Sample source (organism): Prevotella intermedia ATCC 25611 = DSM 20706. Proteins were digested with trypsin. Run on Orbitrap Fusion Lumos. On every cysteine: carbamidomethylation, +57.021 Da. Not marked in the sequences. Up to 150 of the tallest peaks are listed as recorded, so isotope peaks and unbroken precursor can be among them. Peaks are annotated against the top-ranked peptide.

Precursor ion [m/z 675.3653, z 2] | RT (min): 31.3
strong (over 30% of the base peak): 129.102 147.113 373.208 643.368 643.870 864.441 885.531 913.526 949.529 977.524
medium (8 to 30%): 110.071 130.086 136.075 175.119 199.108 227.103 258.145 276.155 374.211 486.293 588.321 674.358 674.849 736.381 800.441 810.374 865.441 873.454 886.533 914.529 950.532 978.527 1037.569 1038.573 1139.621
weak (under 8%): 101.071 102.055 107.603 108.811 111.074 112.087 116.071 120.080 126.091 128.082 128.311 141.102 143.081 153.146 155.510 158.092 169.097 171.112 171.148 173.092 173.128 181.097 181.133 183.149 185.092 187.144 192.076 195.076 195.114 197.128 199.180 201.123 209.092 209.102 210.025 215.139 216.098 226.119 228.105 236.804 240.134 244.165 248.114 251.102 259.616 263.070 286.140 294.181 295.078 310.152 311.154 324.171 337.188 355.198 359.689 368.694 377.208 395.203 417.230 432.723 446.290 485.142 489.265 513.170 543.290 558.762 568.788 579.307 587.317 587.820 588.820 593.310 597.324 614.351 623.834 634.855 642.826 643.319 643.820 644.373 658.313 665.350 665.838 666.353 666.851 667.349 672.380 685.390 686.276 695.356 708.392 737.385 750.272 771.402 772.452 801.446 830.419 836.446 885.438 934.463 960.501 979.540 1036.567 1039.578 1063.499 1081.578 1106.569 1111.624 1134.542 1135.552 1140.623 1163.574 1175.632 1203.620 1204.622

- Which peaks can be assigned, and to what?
  373.208 → y3
643.368 → precursor-CH4SO++
643.870 → precursor-CH4SO++ isotope
977.524 → b8
864.441 → b7
949.529 → a8
913.526 → b8-CH4SO
147.113 → y1
129.102 → y1-H2O
978.527 → b8 isotope
227.103 → internal PE
800.441 → b7-CH4SO
914.529 → b8-CH4SO isotope
950.532 → a8 isotope
865.441 → b7 isotope
130.086 → y1-NH3
199.108 → internal PE-CO
374.211 → y3 isotope
276.155 → y2
736.381 → b6
486.293 → y4
1139.621 → b10-CH4SO
258.145 → y2-H2O
120.080 → immonium F
101.071 → immonium Q
665.350 → b5
801.446 → b7-CH4SO isotope
355.198 → y3-H2O
666.851 → precursor-NH3++
644.373 → precursor-CH4SO++ 2nd isotope
359.689 → b6-H2O++
1175.632 → a10
1203.620 → b10
667.349 → precursor-NH3++ isotope
1140.623 → b10-CH4SO isotope
1204.622 → b10 isotope
102.055 → immonium E
324.171 → b5-H2O++
685.390 → y6
960.501 → b8-NH3
836.446 → a7
666.353 → b5 isotope
737.385 → b6 isotope
432.723 → b7++
614.351 → y5
672.380 → b6-CH4SO
593.310 → b10-H2O++
489.265 → b8++
173.092 → internal TA
417.230 → b3
708.392 → a6
368.694 → b6++
209.092 → internal PE-H2O
112.087 → immonium R-NH3
228.105 → internal PE isotope

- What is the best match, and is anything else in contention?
  RLM[+15.9949]FTAQLPEK
Match confidence: 99%

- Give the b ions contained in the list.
  b3, b5, b6, b7, b8 and b10.